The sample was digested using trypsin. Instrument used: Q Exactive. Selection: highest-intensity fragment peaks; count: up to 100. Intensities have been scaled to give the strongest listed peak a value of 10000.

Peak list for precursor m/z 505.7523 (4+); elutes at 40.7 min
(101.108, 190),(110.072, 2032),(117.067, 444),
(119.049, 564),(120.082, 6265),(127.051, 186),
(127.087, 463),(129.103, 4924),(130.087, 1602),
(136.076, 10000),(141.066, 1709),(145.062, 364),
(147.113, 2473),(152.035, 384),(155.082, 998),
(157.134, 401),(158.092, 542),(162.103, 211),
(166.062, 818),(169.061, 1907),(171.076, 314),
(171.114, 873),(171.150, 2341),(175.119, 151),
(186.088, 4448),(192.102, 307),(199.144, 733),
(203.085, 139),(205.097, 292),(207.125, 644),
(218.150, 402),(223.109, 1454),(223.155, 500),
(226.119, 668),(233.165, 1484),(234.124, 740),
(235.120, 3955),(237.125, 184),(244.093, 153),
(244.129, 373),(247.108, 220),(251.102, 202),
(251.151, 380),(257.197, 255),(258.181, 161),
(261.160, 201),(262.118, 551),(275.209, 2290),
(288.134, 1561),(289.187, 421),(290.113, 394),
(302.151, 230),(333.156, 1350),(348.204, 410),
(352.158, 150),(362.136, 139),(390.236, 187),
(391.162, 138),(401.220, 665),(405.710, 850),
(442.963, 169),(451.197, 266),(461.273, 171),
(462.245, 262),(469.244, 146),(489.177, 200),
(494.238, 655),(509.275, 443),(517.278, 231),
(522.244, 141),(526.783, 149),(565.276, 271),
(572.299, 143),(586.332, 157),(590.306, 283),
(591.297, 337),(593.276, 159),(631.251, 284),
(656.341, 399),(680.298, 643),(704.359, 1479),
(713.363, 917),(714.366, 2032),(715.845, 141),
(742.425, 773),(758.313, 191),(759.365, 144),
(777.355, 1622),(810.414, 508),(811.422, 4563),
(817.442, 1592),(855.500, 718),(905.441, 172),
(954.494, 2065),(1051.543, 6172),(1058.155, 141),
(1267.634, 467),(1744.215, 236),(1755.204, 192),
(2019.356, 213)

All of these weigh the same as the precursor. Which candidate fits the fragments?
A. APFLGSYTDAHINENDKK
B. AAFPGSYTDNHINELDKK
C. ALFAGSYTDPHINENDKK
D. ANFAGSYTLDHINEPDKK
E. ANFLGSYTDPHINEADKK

(E)
Matched ions (b and y): 3 for A, 3 for B, 3 for C, 6 for D and 13 for E.

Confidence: confident
Fragment matches:
mz,ion
101.11,immonium K
110.07,immonium H
117.07,internal GS-CO
120.08,immonium F
127.05,internal GS-H2O
129.10,y1-H2O
130.09,y1-NH3
136.08,immonium Y
145.06,internal GS
147.11,y1
158.09,a2
169.06,b2-NH3
171.11,internal LG
186.09,b2
207.13,internal PH-CO
223.11,internal SY-CO
223.16,internal HI-CO
233.17,internal FL-CO
234.12,internal NF-CO
235.12,internal PH
244.09,internal NE
244.13,internal DK
251.10,internal SY
251.15,internal HI
257.20,y2-H2O
258.18,y2-NH3
261.16,internal FL
262.12,internal NF
275.21,y2
333.16,b3
348.20,internal PHI
390.24,y3
451.20,internal TDPH
461.27,y4
462.25,internal PHIN
469.24,y8-NH3(2+)
494.24,internal HINE
517.28,y9-H2O(2+)
572.30,y5-H2O
593.28,b11-H2O(2+)
704.36,y6
715.85,b13(2+)
759.37,y13(2+)
817.44,y7
954.49,y8
1051.54,y9
1267.63,y11
Likely also present: VVPGFGYAAK (2+, m/z 504.78): b2 199.14, y2 218.15, y3 289.19, y5 509.28, y6 656.34, y7 713.36, y8 810.41